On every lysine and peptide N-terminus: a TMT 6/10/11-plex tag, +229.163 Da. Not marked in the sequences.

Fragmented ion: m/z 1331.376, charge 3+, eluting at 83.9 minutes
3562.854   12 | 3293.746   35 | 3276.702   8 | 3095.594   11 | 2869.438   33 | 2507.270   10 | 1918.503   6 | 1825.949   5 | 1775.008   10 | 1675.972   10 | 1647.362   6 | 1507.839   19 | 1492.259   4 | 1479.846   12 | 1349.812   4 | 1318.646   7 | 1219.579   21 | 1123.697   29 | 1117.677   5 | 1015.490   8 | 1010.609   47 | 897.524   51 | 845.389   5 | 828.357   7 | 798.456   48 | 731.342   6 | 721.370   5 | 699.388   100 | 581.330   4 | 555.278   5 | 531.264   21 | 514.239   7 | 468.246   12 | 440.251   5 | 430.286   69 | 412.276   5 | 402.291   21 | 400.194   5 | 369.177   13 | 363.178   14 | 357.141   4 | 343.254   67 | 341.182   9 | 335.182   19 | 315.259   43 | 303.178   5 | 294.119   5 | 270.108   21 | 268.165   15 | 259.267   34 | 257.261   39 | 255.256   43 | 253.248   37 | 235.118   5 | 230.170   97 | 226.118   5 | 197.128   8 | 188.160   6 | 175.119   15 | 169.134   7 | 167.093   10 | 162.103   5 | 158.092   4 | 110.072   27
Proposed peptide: unassigned
Observed mass: 3991.106 Da

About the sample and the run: Sample source (organism): Lathyrus oleraceus subsp. oleraceus. Digestion was done with trypsin. Measurements were performed with Q Exactive as the instrument.